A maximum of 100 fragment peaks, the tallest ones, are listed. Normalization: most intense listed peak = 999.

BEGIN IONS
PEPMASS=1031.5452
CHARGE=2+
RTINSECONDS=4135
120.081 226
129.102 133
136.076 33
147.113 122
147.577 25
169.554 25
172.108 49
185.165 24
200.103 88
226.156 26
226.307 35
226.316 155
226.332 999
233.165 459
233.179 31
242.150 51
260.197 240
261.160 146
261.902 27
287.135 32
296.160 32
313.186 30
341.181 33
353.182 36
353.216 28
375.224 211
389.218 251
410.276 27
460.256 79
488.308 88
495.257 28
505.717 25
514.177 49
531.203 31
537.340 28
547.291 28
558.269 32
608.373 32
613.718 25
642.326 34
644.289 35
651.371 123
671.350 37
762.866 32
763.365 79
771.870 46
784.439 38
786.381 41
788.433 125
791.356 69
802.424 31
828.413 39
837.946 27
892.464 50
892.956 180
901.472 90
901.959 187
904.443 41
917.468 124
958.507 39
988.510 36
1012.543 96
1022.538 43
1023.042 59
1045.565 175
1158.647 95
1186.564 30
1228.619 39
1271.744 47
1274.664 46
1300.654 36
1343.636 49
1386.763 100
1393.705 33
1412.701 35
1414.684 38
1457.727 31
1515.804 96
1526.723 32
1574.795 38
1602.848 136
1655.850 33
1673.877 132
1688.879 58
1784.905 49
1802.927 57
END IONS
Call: FIQASEDLLKEHYIDLK (0.99)
PTMs: none
Chemical formula: C95H148N22O29
Theoretical neutral mass: 2061.0783 Da
Share of listed intensity explained: 63%
Bonds covered: 15 of 16
Protein match: Nucleoside diphosphate kinase A (Nme1, Q05982)
Location: 40-56
Organism: Rattus norvegicus
Neutral mass: 2061.076 Da
Annotation: a2 233.165; b3 389.218; y2 260.197; F immonium 120.081; y3 375.224; b15^2 901.959; b15-H2O^2 892.956; y8 1045.565; b2 261.160; y13 1602.848; y1-H2O 129.102; y14 1673.877; y6 788.433; y7 917.468; y5 651.371; y1 147.113; y11 1386.763; y12 1515.804; y9 1158.647; y15^2 901.472; y4 488.308; internal-QA 200.103; a7 763.365; b4 460.256; b7 791.356; precursor-NH3^2 1023.042; internal-IQ 242.150; y15-H2O^2 892.464; internal-QA-CO 172.108; b15-H2O 1784.905; y10 1271.744; b11 1274.664; precursor-H2O^2 1022.538; b8 904.443; b16^2 958.507; b13 1574.795; b12-H2O 1393.705; y14-H2O 1655.850; Y immonium 136.076; internal-QAS 287.135; internal-KEHY 558.269; internal-IQA 313.186; b5 547.291

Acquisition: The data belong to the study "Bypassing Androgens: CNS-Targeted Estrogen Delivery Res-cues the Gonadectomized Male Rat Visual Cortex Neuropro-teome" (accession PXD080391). The sample is from Rattus norvegicus. The study asks how androgen deprivation by orchiectomy changes the visual cortex proteome of male Brown Norway rats. It also tests whether brain-targeted estradiol delivery from DHED prodrug eye drops reverses these changes. The discovery comparison is intact (naive) versus orchiectomized rats, n=5 each; a second set compares orchiectomized rats given DHED or vehicle eye drops for 21 days. Cleaved with trypsin. Source instrument: Orbitrap Exploris 480.